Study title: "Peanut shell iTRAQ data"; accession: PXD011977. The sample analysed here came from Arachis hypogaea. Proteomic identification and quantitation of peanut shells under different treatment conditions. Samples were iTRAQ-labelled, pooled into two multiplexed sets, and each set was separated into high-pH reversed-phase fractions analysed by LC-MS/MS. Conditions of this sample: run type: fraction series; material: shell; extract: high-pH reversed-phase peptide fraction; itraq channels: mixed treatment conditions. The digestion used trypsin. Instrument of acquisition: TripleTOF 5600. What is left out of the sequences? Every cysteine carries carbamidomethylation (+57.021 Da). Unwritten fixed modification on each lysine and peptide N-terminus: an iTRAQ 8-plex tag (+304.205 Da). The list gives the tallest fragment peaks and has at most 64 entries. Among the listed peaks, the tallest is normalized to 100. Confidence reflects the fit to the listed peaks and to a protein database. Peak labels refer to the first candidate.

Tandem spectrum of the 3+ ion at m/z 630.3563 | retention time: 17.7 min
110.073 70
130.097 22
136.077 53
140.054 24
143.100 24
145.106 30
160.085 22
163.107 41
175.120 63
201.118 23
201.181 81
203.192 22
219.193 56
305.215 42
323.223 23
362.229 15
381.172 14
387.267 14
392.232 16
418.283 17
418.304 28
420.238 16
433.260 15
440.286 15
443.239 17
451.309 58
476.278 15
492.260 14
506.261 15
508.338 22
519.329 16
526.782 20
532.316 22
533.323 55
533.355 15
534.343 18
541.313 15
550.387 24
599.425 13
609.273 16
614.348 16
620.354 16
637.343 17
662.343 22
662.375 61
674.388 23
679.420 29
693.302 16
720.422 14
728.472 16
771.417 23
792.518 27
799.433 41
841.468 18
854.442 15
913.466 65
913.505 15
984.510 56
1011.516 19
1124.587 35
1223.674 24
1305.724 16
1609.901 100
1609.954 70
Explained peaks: {"y2": 550.387, "y3": 679.420, "y4": 792.518, "b1": 418.304, "b2": 533.323, "b3": 662.375, "b4": 799.433, "b5": 913.466, "b6": 984.510, "y2-17": 533.355, "imm H": 110.073, "cleaved tag": 305.215}
Interpretation: LDEHNAILEVK, probability 99%
Modified residues: only the fixed ones
Theoretical neutral mass: 1888.0879 Da
Precursor error: -21.6 ppm
Matched intensity: 28%
Bonds covered: 9 of 10
Neutral mass: 1888.047 Da
Residues the ladder does not order: V10-K11